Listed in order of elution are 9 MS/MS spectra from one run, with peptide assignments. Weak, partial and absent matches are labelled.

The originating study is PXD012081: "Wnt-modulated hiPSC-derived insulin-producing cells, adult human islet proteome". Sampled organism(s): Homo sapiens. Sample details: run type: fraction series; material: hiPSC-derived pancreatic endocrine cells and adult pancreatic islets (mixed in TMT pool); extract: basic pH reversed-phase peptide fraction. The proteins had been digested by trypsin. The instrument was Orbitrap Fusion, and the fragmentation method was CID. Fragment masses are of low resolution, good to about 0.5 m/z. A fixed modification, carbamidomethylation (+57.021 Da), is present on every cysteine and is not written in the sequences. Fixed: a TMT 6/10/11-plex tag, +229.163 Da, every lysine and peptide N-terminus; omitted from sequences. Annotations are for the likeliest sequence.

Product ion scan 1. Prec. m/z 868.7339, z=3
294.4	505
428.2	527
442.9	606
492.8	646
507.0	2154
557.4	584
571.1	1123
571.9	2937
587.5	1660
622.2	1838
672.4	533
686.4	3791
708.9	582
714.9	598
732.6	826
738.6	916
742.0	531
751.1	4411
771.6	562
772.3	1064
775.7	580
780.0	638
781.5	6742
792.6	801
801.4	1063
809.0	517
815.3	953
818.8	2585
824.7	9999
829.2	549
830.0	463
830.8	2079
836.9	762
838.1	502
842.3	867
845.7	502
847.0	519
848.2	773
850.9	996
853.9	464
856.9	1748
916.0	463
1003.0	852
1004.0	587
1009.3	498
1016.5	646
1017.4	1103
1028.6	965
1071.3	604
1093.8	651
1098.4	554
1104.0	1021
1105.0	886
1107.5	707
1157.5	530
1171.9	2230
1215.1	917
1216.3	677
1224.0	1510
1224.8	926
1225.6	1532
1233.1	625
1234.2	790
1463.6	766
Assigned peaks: no ion series assigned
Candidates: unassigned

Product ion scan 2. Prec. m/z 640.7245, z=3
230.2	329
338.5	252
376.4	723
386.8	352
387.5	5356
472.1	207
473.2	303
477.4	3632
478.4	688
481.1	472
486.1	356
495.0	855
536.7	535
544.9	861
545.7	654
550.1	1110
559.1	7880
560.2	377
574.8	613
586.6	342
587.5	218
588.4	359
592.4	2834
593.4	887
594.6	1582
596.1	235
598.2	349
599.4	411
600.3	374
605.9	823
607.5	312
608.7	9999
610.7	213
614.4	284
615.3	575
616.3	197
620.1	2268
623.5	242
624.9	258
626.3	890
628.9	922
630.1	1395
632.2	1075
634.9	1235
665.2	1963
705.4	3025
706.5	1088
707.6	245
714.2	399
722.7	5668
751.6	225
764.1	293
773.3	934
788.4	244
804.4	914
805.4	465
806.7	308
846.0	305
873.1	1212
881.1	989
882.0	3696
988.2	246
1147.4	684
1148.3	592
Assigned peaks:
b(8)^2 608.7
b(7)^2 559.1
b(10)^2 722.7
b(3)^2 387.5
y(2) 477.4
y(4) 705.4
y(3) 592.4
b(9)^2 665.2
parent-18^3 634.9
y(4)+i 706.5
y(10)^2 632.2
b(11)^2 or b(3) 773.3
y(5) 804.4
y(3)+i 593.4
b(6)^2 495.0
y(1) 376.4
y(2)+i 478.4
y(5)+i 805.4
Candidates:
  KADGGTQVIDTK	highly likely
Modified residues: only the fixed ones
Precursor error: +11.5 ppm
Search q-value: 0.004
Source protein: Dihydrolipoyl dehydrogenase, mitochondrial (DLD, P09622)
Protein positions: 166-177
Residues whose order the peaks leave open: K1-A2, G4-T6

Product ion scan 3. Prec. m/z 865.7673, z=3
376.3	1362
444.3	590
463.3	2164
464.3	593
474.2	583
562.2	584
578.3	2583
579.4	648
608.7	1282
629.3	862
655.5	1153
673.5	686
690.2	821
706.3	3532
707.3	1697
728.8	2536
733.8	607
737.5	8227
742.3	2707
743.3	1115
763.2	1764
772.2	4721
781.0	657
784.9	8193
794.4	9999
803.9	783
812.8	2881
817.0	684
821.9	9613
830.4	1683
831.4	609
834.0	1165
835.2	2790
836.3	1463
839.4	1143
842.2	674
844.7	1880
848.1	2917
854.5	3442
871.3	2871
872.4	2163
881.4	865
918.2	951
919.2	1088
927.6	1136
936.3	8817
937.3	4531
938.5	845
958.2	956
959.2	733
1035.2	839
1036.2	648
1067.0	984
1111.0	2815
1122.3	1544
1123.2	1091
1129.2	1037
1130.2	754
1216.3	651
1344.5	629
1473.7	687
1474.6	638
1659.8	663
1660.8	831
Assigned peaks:
b(14)-18^2 or b(14)-17^2 821.9
y(6) 936.3
b(12)^2 737.5
y(6)+i 937.3
y(4) 706.3
b(6) 871.3
b(19)^2 1111.0
y(5) 835.2
b(5) 742.3
y(3) 578.3
y(2) 463.3
y(4)+i 707.3
b(14)^2 830.4
y(8) 1122.3
y(5)+i 836.3
y(1) 376.3
b(10)^2 608.7
y(15)^2 927.6
b(5)+i 743.3
y(8)+i 1123.2
b(9) 1129.2
b(18)^2 1067.0
b(7) 958.2
y(6)-18 or y(15)-18^2 918.2
b(15)^2 881.4
b(4) 629.3
b(14)+i 1660.8
y(10)^2 690.2
b(9)+i 1130.2
b(7)+i 959.2
b(12) 1473.7
b(14) 1659.8
b(13)^2 781.0
b(10) 1216.3
y(3)+i 579.4
b(12)+i 1474.6
b(11) 1344.5
y(11)^2 733.8
y(2)+i 464.3
b(2) 444.3
Candidates:
  VDNALQ[Deamidated]SGNSQESVTEQDSK	more likely than not
  VDNALQSGN[Deamidated]SQESVTEQDSK	less likely
  VDN[Deamidated]ALQSGNSQESVTEQDSK	less likely
Positional isomers that this scan does not fully resolve.

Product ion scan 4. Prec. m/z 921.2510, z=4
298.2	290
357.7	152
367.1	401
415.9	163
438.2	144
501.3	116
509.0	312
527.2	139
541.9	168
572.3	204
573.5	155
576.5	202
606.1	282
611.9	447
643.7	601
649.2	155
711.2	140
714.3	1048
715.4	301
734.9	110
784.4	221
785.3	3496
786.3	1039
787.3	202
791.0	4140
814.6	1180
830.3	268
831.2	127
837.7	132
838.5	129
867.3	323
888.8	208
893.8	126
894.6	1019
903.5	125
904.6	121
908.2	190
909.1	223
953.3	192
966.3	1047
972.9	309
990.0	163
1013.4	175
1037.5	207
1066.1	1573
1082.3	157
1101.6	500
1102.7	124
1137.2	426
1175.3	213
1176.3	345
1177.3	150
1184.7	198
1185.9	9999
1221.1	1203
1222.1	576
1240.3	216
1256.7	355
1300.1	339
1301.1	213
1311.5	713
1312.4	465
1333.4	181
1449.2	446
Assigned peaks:
y(16)^2 1185.9
y(16)^3 791.0
b(7) 785.3
y(13)^2 1066.1
y(17)^2 1221.1
y(17)^3 814.6
b(6) 714.3
y(22)^3 966.3
b(7)+i 786.3
b(13) 1311.5
y(14)^2 1101.6
b(13)+i 1312.4
y(15)^2 1137.2
y(2)^2 367.1
y(19)^2 1300.1
y(19)^3 867.3
y(5)^2 509.0
y(3) 830.3
b(4) 572.3
y(3)+i 831.2
Candidates:
  AAEAAAAPAESAAPAAGEEPSKEEGEPKK selected as M+1	almost certain
Modified residues: only the fixed ones
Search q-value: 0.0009
Source protein: Brain acid soluble protein 1 (BASP1, P80723)
Protein positions: 122-150
Residues whose order the peaks leave open: A1-A4, P8-E10, S11-A12, G17-E24, G25-E26

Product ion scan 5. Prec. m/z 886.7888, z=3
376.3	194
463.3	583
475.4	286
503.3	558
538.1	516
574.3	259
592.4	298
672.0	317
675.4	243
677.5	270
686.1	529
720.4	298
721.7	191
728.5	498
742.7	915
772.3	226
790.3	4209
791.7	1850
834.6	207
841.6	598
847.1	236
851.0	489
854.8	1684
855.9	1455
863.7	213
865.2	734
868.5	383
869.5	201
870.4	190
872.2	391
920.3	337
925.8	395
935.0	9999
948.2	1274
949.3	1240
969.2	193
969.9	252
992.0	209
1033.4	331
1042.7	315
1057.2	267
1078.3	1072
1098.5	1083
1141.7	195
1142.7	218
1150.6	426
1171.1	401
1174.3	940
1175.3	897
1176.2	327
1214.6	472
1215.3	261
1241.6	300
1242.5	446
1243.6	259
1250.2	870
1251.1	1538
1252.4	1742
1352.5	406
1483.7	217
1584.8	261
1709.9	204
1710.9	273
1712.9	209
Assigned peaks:
y(15)^2 935.0
b(6) 790.3
b(14)^2 791.7
y(6) 948.2
b(19)^2 1098.5
y(18)^2 1078.3
y(8) 1174.3
b(13)^2 742.7
y(2) 463.3
y(4) 720.4
y(3) 592.4
b(15) 1710.9
y(12) 1584.8
b(17)^2 969.9
b(5) 675.4
b(6)-18 772.3
Candidates:
  SGEATDGARPQ[Deamidated]ALPEPMQESK	more likely than not
  SGEATDGARPQALPEPMQESK selected as M+1	less likely
A deamidated peptide is hard to tell from a heavier isotope of the unmodified one.

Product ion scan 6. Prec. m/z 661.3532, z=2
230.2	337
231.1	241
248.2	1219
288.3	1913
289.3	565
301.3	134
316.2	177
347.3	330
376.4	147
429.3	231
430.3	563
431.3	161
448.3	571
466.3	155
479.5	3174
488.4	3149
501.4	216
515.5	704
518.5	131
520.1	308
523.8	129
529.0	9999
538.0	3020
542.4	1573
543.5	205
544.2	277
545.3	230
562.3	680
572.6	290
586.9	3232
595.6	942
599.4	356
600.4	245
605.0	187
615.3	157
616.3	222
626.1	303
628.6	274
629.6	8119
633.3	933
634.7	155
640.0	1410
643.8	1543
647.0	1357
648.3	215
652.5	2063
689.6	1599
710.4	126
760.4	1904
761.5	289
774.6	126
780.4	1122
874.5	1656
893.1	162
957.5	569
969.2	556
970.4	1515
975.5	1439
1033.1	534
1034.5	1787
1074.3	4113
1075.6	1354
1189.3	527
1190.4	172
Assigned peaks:
parent-18^2 652.5
b(5) 760.4
b(6) 874.5
b(4) 689.6
b(3) 542.4
b(7) 975.5
y(2) 248.2
y(7) 780.4
y(6) 633.3
y(5) 562.3
y(4) 448.3
b(7)-18 957.5
y(4)-18 430.3
y(2)-18 230.2
y(3) 347.3
b(5)+i 761.5
y(5)-18 544.2
b(2) 429.3
y(6)-17 616.3
b(3)+i 543.5
y(4)-18+i 431.3
Candidates:
  AQIFANTVDN	almost certain
Modified residues: only the fixed ones
Precursor error: +3.2 ppm
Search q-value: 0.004
Source protein: Keratin, type I cytoskeletal 18 (KRT18, P05783)
Protein positions: 138-147
Residues whose order the peaks leave open: A1-Q2, D9-N10

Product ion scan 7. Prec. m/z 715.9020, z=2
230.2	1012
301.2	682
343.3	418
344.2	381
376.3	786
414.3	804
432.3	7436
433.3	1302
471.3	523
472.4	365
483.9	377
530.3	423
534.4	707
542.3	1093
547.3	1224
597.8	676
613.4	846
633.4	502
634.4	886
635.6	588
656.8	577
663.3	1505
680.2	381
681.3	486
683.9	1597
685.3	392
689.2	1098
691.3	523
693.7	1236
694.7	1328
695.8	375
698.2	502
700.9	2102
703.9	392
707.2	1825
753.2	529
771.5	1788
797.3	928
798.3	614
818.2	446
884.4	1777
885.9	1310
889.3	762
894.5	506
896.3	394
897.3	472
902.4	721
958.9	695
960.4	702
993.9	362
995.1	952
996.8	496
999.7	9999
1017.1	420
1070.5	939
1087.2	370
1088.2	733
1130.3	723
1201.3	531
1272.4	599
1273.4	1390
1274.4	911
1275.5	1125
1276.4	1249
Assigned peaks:
b(8) 999.7
y(3) 432.3
parent-18^2 707.2
b(6) 771.5
y(3)+i 433.3
y(4) 547.3
b(3) 542.3
b(9) 1070.5
b(4) 613.4
b(2) 414.3
b(1) 301.2
y(4)-17 530.3
Candidates:
  ALQASALN[Deamidated]AWR	almost certain
Modified residues: deamidation on N8
Precursor error: +1.0 ppm
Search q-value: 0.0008
Source protein: Fructose-bisphosphate aldolase C (ALDOC, P09972)
Protein positions: 305-315
Residues whose order the peaks leave open: S5-A6, W10-R11

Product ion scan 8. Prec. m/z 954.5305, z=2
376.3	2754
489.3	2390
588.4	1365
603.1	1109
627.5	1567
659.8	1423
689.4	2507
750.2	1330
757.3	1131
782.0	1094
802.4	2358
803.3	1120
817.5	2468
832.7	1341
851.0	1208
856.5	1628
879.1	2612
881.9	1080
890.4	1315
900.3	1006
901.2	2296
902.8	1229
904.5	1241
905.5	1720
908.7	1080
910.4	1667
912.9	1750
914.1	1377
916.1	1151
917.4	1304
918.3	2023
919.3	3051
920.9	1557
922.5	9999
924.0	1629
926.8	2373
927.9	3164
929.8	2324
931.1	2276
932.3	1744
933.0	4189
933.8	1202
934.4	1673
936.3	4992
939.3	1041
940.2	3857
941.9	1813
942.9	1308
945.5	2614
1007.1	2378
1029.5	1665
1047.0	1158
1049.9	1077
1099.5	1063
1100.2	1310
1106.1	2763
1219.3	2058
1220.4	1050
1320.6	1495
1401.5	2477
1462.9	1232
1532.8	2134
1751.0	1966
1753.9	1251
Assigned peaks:
y(1) 376.3
parent-18^2 945.5
b(6) 879.1
y(4) 689.4
b(11)-18 1401.5
y(2) 489.3
b(7) 1007.1
y(5) 802.4
y(6) 901.2
b(12) 1532.8
b(9) 1219.3
y(7) 1029.5
b(10) 1320.6
y(3) 588.4
b(5) 750.2
y(11) 1462.9
y(5)+i 803.3
b(9)+i 1220.4
Candidates:
  SQ[Deamidated]GCSEQVLTVLK	highly likely
Modified residues: deamidation on Q2
Precursor error: +1.3 ppm
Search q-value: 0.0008
Source protein: DNA-dependent protein kinase catalytic subunit (PRKDC, P78527)
Protein positions: 3290-3302
Residues whose order the peaks leave open: S1-Q2, G3-S5

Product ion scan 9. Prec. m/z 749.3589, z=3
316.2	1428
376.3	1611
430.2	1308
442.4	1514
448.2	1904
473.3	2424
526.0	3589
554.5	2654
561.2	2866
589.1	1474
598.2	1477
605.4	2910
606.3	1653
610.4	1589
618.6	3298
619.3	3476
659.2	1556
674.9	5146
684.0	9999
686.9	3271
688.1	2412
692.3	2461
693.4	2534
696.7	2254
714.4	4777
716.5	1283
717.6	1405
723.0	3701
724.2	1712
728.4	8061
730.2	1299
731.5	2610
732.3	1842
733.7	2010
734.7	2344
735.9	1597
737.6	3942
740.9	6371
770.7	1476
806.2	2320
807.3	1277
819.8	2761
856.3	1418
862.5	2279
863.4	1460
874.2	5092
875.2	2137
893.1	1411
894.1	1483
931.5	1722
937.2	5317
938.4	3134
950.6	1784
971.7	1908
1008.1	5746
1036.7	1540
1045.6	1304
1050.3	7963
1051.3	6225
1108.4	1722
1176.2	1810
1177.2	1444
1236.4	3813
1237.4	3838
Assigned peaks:
b(16)^2 1008.1
b(6) 874.2
y(12)^2 686.9
b(3) 473.3
b(6)+i 875.2
b(15)^2 950.6
b(4) 659.2
b(17)^2 1036.7
y(5) 598.2
y(10)^2 589.1
Candidates:
  DGAWTNPVGTCLFHNN[Deamidated]GR	highly likely
  DGAWTNPVGTCLFHN[Deamidated]NGR	less likely
Positional isomers that this scan does not fully resolve.
Modified residues: deamidation on N16
Precursor error: +0.5 ppm
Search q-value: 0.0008
Source protein: Probable E3 ubiquitin-protein ligase HECTD4 (HECTD4, Q9Y4D8)
Protein positions: 2026-2043
Residues whose order the peaks leave open: D1-A3, T5-N6, P7-V8, G9-F13, H14-N15